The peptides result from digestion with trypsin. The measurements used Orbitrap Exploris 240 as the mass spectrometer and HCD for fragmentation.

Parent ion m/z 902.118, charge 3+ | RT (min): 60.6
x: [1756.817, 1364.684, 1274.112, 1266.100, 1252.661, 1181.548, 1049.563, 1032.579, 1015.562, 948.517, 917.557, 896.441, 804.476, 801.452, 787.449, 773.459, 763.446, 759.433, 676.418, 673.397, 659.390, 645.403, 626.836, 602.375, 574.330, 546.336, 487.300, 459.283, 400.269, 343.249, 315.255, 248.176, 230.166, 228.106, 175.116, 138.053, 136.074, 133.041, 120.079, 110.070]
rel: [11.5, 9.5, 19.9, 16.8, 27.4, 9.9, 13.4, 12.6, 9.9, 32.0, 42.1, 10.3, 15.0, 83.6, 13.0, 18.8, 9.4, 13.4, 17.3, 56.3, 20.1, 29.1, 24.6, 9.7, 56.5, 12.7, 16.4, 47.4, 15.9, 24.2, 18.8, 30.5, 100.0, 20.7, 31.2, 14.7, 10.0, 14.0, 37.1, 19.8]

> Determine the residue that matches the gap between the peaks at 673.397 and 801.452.
Taking the difference yields 128.055, in agreement with glutamine (Q), residue mass 128.059.

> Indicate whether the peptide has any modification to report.
Yes - a TMT 6/10/11-plex tag on the N-terminus, carbamidomethylation on C9 and a TMT 6/10/11-plex tag on K19.

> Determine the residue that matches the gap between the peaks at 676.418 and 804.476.
It works out to 128.058, which fits glutamine (Q) (residue mass 128.059).

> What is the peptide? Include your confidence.
#1 [+229.1629]-LGSSVQFTC[+57.0215]NEGYDLQGSK[+229.1629]R, very strong, 99%

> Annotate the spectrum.
120.079 is imm F, 133.041 is imm C(cam), 136.074 is imm Y, 175.116 is y1, 230.166 is tag ion, 315.255 is a1, 343.249 is b1, 400.269 is b2, 459.283 is y6²⁺, 487.300 is b3, 546.336 is a4, 574.330 is b4, 602.375 is y3-NH3, 626.836 is y9²⁺, 645.403 is a5, 659.390 is y4-NH3, 673.397 is b5, 676.418 is y4, 773.459 is a6, 787.449 is y5-NH3, 801.452 is b6, 804.476 is y5, 896.441 is precursor-NH3³⁺, 917.557 is y6, 948.517 is b7, 1015.562 is y7-NH3, 1032.579 is y7, 1049.563 is b8, 1181.548 is y19²⁺, 1252.661 is y9, 1364.684 is y10-NH3, 1756.817 is y13

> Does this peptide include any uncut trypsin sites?
1, namely after K19.

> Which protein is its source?
CUB and Sushi multiple domains 2 (Csmd2, V9GX34), residues 406 to 425.

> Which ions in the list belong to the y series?
y1, y4, y5, y6, y7, y9, y13 and y19.